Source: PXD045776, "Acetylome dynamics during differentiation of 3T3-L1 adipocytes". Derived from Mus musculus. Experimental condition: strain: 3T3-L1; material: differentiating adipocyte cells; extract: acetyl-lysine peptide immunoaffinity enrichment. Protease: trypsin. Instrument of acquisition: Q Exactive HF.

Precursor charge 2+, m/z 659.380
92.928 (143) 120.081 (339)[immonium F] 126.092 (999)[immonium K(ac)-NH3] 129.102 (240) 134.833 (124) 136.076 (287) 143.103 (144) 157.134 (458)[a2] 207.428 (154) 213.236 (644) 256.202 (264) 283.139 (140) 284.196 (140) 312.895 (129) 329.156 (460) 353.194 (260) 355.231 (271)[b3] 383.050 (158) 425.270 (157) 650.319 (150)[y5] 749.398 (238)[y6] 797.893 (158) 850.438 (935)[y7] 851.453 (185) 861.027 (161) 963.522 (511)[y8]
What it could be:
1. AIK(+42.01)LTVNDFVR [probable]
Elemental formula: C60H100N16O17
Monoisotopic mass: 1316.7452 Da
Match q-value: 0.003